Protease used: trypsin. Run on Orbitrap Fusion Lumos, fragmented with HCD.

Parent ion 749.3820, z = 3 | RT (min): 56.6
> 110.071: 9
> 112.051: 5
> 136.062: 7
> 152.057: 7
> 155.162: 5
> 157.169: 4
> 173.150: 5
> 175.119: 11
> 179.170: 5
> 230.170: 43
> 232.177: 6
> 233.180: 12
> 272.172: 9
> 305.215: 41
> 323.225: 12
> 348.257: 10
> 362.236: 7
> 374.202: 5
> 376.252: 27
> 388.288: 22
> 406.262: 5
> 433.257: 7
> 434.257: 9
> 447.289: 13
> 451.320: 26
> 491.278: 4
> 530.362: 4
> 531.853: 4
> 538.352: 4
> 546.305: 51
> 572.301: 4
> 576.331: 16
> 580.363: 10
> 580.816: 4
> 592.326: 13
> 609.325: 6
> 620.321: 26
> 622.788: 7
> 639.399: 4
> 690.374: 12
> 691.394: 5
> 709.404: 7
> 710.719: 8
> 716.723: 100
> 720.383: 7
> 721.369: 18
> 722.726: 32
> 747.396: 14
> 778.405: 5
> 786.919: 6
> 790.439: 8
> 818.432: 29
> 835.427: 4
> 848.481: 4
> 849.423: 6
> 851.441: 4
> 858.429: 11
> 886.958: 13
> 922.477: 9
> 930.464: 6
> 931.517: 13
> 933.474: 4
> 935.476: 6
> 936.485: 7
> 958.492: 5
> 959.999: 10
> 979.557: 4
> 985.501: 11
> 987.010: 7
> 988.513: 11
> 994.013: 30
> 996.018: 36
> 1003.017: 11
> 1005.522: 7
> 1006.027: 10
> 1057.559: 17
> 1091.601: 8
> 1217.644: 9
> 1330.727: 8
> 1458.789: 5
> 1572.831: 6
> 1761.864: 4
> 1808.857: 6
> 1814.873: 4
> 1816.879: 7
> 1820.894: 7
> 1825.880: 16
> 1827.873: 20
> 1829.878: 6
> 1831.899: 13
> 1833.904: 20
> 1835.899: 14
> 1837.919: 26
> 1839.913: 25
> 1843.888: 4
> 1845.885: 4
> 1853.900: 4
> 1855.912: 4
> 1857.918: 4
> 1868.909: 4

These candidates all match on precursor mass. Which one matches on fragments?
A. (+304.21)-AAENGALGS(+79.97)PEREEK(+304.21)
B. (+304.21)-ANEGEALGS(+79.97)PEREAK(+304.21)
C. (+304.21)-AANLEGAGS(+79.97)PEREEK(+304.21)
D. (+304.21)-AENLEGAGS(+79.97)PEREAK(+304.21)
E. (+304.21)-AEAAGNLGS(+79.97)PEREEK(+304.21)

It's A: (+304.21)-AAENGALGS(+79.97)PEREEK(+304.21).

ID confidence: near certain, 99%
Explained peaks:
m/z 716.723: parent-H3PO4 3+
m/z 546.305: y6 2+
m/z 305.215: tag ion
m/z 818.432: b6
m/z 376.252: b1
m/z 451.320: y1
m/z 1057.559: b9-H3PO4
m/z 576.331: b3
m/z 747.396: b5
m/z 886.958: y14-H3PO4 2+
m/z 447.289: b2
m/z 931.517: b7
m/z 690.374: b4
m/z 348.257: a1
m/z 580.363: y2
m/z 1217.644: y8-H3PO4
m/z 1091.601: y6
m/z 790.439: a6
m/z 1330.727: y9-H3PO4
m/z 709.404: y3
m/z 720.383: b12-H3PO4 2+
m/z 433.257: y4 2+
m/z 786.919: y12-H3PO4 2+
m/z 609.325: y8-H3PO4 2+
m/z 849.423: b14-H3PO4 2+
m/z 1572.831: y12-H3PO4
m/z 1458.789: y11-H3PO4
m/z 691.394: y3-H2O
m/z 580.816: y7-H3PO4 2+
m/z 851.441: y13-H3PO4 2+
m/z 848.481: y4-NH3